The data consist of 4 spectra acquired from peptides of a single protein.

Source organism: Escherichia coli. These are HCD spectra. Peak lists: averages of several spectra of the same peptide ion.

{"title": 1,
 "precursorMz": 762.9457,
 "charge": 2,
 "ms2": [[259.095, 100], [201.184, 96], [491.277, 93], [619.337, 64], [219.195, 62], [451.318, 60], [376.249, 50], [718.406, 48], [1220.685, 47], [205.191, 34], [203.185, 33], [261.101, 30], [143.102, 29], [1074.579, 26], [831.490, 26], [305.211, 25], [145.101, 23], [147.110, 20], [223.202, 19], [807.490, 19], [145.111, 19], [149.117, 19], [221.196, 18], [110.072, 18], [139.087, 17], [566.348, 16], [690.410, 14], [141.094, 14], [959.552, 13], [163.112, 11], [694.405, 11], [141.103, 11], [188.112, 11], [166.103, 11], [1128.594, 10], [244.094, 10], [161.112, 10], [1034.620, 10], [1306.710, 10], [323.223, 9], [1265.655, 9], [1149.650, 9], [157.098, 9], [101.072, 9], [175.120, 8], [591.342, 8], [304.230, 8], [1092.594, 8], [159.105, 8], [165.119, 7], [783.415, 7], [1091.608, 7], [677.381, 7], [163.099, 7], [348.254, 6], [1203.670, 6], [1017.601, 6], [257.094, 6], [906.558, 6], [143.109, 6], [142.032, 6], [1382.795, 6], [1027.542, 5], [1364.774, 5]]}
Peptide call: (+304.21)-ADQVLQDK(+304.21)
Conf.: 0.99
Assignments:
| m/z | ion |
|---|---|
| 491.277 | b2 |
| 619.337 | b3 |
| 451.318 | y1 |
| 376.249 | b1 |
| 718.406 | b4 |
| 1074.579 | b7 |
| 831.490 | b5 |
| 305.211 | whole tag |
| 807.490 | y4 |
| 566.348 | y2 |
| 690.410 | a4 |
| 959.552 | b6 |
| 694.405 | y3 |
| 1034.620 | y6 |
| 1149.650 | y7 |
| 101.072 | immonium Q |
| 591.342 | a3 |
| 677.381 | y3-NH3 |
| 348.254 | a1 |
| 1017.601 | y6-NH3 |
| 906.558 | y5 |

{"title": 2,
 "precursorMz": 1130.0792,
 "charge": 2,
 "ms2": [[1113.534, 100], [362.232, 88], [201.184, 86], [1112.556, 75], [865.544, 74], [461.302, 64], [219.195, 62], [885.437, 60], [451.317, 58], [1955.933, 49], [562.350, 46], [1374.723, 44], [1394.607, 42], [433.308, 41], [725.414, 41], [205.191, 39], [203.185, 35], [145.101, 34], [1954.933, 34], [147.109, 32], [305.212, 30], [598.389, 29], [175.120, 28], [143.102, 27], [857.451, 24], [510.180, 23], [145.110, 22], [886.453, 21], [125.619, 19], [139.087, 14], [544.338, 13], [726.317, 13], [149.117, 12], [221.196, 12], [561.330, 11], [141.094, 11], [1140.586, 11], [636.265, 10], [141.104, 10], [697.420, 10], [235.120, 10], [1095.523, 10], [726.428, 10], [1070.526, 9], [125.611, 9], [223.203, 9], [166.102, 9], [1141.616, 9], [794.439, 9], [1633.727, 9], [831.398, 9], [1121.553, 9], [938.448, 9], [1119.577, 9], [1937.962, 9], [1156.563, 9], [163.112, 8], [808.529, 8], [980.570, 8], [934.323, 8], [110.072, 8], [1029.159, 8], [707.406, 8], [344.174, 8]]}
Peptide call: (+304.21)-GVTYC(+57.02)PHC(+57.02)DGPLFK(+304.21)
Conf.: 0.99
Assignments:
| m/z | ion |
|---|---|
| 362.232 | b1 |
| 865.544 | y5 |
| 461.302 | b2 |
| 885.437 | b5 |
| 451.317 | y1 |
| 562.350 | b3 |
| 1374.723 | y9 |
| 1394.607 | b9 |
| 433.308 | a2 |
| 725.414 | b4 |
| 305.212 | whole tag |
| 598.389 | y2 |
| 857.451 | a5 |
| 510.180 | int. PHC(+57.02)D |
| 886.453 | b5 isotope |
| 544.338 | b3-H2O |
| 726.317 | b10++ |
| 1140.586 | y7 |
| 697.420 | a4 |
| 235.120 | int. PH |
| 726.428 | b4 isotope |
| 831.398 | b12++ |
| 1121.553 | parent-NH3++ |
| 1119.577 | b7 |
| 808.529 | y4 |
| 980.570 | y6 |
| 110.072 | immonium H |
| 707.406 | b4-H2O |

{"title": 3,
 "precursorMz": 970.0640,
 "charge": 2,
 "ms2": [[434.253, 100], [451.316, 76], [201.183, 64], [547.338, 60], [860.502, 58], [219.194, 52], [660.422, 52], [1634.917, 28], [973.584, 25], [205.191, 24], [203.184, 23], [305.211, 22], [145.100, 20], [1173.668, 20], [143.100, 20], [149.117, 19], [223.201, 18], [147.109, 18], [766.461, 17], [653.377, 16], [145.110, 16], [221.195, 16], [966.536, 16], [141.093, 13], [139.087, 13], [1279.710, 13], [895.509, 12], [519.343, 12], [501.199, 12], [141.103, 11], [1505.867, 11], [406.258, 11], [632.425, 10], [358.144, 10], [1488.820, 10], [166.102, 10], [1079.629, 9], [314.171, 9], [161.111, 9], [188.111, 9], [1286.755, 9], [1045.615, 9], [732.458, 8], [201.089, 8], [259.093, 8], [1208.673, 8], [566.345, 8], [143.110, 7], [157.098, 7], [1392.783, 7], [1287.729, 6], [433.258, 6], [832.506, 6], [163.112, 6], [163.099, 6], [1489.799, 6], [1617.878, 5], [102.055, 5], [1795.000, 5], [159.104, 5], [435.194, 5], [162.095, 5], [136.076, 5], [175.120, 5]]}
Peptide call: (+304.21)-ELLAEIAELSDK(+304.21)
Conf.: 0.99
Assignments:
| m/z | ion |
|---|---|
| 434.253 | b1 |
| 451.316 | y1 |
| 547.338 | b2 |
| 860.502 | b5 |
| 660.422 | b3 |
| 973.584 | b6 |
| 305.211 | whole tag |
| 1173.668 | b8 |
| 766.461 | y4 |
| 653.377 | y3 |
| 966.536 | y6 |
| 1279.710 | y9 |
| 895.509 | y5 |
| 519.343 | a2 |
| 1505.867 | y11 |
| 406.258 | a1 |
| 632.425 | a3 |
| 1488.820 | b11 |
| 1079.629 | y7 |
| 314.171 | int. LAE |
| 1286.755 | b9 |
| 201.089 | int. AE |
| 1208.673 | y8 |
| 566.345 | y2 |
| 1392.783 | y10 |
| 832.506 | a5 |
| 1489.799 | b11 isotope |
| 102.055 | immonium E |

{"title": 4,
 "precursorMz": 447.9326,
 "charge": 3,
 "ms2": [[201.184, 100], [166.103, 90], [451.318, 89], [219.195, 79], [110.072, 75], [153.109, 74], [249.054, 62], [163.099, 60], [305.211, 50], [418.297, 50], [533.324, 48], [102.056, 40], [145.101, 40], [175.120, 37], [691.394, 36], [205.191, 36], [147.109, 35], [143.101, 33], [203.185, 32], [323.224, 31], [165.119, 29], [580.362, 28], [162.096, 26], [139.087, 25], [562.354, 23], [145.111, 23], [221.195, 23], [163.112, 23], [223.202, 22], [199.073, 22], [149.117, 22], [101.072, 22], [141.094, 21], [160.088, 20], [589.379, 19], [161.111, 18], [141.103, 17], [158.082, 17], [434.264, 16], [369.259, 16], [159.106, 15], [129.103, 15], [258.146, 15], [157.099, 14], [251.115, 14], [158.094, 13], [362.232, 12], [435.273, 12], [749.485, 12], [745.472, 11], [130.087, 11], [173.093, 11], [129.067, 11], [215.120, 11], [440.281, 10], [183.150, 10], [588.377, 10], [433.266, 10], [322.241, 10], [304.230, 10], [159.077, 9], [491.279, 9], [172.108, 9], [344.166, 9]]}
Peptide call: (+304.21)-IDTGAEK(+304.21)
Conf.: 0.99
Assignments:
| m/z | ion |
|---|---|
| 451.318 | y1 |
| 305.211 | whole tag |
| 418.297 | b1 |
| 533.324 | b2 |
| 102.056 | immonium E |
| 691.394 | b4 |
| 580.362 | y2 |
| 562.354 | y2-H2O |

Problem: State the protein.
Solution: Alkyl hydroperoxide reductase subunit F (ahpF, P35340).

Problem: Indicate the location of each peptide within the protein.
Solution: ELLAEIAELSDK (38-49), IDTGAEK (195-201), GVTYCPHCDGPLFK (341-354), ADQVLQDK (392-399).

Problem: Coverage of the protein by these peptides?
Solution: 41 of 521 residues covered (8%).